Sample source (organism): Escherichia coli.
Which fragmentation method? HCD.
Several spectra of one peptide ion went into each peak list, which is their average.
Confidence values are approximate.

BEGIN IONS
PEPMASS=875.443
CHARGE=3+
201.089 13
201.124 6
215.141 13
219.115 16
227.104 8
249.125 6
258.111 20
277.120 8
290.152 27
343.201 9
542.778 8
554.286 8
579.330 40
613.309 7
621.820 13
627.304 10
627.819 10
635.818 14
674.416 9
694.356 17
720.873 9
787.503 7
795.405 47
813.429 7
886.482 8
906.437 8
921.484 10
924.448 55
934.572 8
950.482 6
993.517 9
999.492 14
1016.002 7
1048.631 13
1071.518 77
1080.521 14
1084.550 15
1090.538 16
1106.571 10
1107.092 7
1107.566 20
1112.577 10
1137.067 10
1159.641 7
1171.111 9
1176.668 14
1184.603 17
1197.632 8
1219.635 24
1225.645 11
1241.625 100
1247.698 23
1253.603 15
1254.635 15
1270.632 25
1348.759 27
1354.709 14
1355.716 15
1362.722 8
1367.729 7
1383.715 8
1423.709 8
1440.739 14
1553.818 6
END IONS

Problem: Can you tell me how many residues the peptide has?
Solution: Peptide length = 22 residues.

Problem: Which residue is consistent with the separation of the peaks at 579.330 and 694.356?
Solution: The difference is 115.026, which corresponds to aspartate (D), residue mass 115.027.

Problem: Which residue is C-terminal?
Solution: Arginine, i.e. R.

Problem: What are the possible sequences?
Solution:
1) WPEIRVPDNYIGLFETDSGFLR 99%

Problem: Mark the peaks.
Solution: y5 (579.330); y6 (694.356); y7 (795.405); y8 (924.448); y9 (1071.518); y10 (1184.603); y11 (1241.625); y12 (1354.709); y19²⁺ (1106.571); y20²⁺ (1171.111); y21²⁺ (1219.635); y21³⁺ (813.429); b8 (993.517); b9 (1107.566); b9²⁺ (554.286); b10 (1270.632); b10²⁺ (635.818); b11 (1383.715); b12 (1440.739); b12²⁺ (720.873); b13 (1553.818); y8-H2O (906.437); b9-NH3 (1090.538); b10-NH3 (1253.603); b10-NH3²⁺ (627.304); b12-NH3 (1423.709); a11 (1355.716); int PE (227.104); int FE-CO (249.125); int FE (277.120)